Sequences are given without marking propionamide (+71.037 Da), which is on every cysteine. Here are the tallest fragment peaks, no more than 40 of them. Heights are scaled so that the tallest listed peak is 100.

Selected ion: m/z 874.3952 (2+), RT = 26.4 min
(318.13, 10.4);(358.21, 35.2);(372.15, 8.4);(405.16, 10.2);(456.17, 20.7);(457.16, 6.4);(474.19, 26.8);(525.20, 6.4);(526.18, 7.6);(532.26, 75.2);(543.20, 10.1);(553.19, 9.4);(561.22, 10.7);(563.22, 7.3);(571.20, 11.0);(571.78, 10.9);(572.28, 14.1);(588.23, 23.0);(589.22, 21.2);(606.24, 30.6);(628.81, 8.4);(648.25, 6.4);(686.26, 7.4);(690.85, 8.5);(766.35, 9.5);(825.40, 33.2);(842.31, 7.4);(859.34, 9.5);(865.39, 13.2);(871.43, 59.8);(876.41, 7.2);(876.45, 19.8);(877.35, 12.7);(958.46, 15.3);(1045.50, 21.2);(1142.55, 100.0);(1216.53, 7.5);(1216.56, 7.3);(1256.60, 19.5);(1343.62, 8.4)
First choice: SETSSNPSSPEICPNK
Probability correct: 0.99
Formula: C70H114N20O30S | Protein match: Rap1 GTPase-activating protein 2 (RAP1GAP2, Q684P5) | Protein positions: 605-620 | Measured neutral mass: 1746.776 Da | Order not fixed by the main ion series: S1-E2, P10-I12, P14-K16
Identified fragments:
(318.13, 10.4) = b3;(358.21, 35.2) = y3;(372.15, 8.4) = unknown;(405.16, 10.2) = b4;(456.17, 20.7) = unknown;(457.16, 6.4) = unknown;(474.19, 26.8) = b5-H2O;(525.20, 6.4) = unknown;(526.18, 7.6) = unknown;(532.26, 75.2) = y4;(543.20, 10.1) = unknown;(553.19, 9.4) = unknown;(561.22, 10.7) = unknown;(563.22, 7.3) = unknown;(571.20, 11.0) = unknown;(571.78, 10.9) = y10++;(572.28, 14.1) = y10++ isotope;(588.23, 23.0) = b6-H2O;(589.22, 21.2) = unknown;(606.24, 30.6) = b6;(628.81, 8.4) = unknown;(648.25, 6.4) = unknown;(686.26, 7.4) = b7-NH3;(690.85, 8.5) = unknown;(766.35, 9.5) = y14++;(825.40, 33.2) = unknown;(842.31, 7.4) = unknown;(859.34, 9.5) = b9-H2O;(865.39, 13.2) = prec-H2O++;(871.43, 59.8) = y7;(876.41, 7.2) = unknown;(876.45, 19.8) = unknown;(877.35, 12.7) = b9;(958.46, 15.3) = y8;(1045.50, 21.2) = y9;(1142.55, 100.0) = y10;(1216.53, 7.5) = b12;(1216.56, 7.3) = unknown;(1256.60, 19.5) = y11;(1343.62, 8.4) = y12

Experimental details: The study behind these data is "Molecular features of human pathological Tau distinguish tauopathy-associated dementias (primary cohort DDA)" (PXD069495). This one is from Homo sapiens. Sample conditions: material: cerebral cortex; clinical group: Alzheimer disease; extract: sarkosyl-insoluble fraction. The proteins had been digested by trypsin. Spectra from timsTOF Pro.